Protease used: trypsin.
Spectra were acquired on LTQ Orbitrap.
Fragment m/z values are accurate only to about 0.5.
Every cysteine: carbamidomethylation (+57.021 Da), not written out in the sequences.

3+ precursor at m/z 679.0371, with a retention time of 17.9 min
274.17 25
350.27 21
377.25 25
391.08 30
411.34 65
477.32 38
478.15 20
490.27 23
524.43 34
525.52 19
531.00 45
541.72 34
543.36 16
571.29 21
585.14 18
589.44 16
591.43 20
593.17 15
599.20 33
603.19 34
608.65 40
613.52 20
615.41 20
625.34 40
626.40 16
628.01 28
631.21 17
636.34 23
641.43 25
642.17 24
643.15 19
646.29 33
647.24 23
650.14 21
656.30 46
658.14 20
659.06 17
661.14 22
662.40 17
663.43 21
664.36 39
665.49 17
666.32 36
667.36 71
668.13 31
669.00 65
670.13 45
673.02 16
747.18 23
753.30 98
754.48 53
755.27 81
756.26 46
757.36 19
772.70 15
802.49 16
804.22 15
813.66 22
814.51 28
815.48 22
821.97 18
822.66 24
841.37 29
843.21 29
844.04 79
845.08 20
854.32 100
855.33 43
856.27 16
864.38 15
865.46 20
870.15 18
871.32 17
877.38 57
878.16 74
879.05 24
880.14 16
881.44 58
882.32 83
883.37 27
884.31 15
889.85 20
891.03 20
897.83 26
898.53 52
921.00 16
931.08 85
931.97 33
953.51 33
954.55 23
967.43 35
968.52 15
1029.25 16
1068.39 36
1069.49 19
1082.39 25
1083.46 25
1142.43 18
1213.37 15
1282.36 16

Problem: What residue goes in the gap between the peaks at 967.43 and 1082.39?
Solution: The step is 114.96; aspartate (D) has residue mass 115.03 and matches it.

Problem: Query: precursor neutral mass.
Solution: (m/z − 1.00728) × 3 = 2034.089 Da.

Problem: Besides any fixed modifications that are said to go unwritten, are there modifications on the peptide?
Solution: No, none to report.

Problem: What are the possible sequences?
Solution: VRDGDIVVLDAEAGTLHVR
Match probability: 0.99
Runners-up: none found

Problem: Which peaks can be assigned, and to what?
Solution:
ion	m/z
y2	274.17
y7^2+	377.25
y9^2+	477.32
b10^2+	541.72
y11^2+	591.43
y5	625.34
y5 isotope	626.40
b12^2+	642.17
y18^3+	646.29
b6	656.30
precursor-H2O^3+	673.02
y7	753.30
y7 isotope	754.48
b7	755.27
b8	854.32
b8 isotope	855.33
y8-H2O	864.38
b17^2+	881.44
y8	882.32
y8 isotope	883.37
b18^2+	931.08
y9	953.51
y9 isotope	954.55
b9	967.43
y10	1068.39
y10 isotope	1069.49
b10	1082.39

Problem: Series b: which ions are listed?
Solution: b6, b7, b8, b9, b10, b12, b17 and b18.

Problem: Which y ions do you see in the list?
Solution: y2, y5, y7, y8, y9, y10, y11 and y18.

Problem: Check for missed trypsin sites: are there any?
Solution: 1 skipped, after R2.

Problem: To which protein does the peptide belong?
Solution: Phosphogluconate dehydratase (edd, A0ABM9IH69, Ralstonia pickettii), residues 540 to 558.